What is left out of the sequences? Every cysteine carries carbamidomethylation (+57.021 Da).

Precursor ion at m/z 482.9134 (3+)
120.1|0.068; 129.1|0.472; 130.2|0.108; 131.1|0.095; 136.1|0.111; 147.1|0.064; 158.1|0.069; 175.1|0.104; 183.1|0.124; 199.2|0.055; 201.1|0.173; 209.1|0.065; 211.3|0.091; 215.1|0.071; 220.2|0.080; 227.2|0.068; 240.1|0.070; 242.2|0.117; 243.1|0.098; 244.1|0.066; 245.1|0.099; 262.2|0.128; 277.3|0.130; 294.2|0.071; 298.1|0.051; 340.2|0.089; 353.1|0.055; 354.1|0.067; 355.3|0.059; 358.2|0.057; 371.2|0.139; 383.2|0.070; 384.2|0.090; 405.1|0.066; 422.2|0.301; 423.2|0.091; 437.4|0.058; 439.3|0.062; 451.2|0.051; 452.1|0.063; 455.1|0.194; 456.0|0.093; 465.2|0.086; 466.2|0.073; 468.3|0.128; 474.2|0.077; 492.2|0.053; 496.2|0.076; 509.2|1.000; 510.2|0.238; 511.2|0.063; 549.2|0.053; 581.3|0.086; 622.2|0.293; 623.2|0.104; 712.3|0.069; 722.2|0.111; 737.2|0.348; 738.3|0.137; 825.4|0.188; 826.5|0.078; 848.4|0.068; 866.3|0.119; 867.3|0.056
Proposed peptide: LKEPLEDLSCSR (prob. 99%)
Molecular formula: C60H103N17O22S | Mass error: -0.0 ppm | Bond coverage: 10 of 11 | Order not fixed by the main ion series: L1-K2
Peak annotations:
y1-NH3+ 158.1
y1+ 175.1
b2+ 242.2
y2-NH3+ 245.1
y2+ 262.2
b3-NH3+ 354.1
b3+ 371.2
y3-NH3+ 405.1
y3+ 422.2
y3+ 13C 423.2
b4-NH3+ 451.2
b4+ 468.3
y4-NH3+ 492.2
y4+ 509.2
y4+ 13C 510.2
b5+ 581.3
y5+ 622.2
y5+ 13C 623.2
y6+ 737.2
y6+ 13C 738.3
b7+ 825.4
b7+ 13C 826.5
y7+ 866.3
y7+ 13C 867.3

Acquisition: organism=Plasmodium berghei anka. Recorded for this sample: strain: ANKA. Fragments were measured at unit resolution, so match them within 0.5 m/z.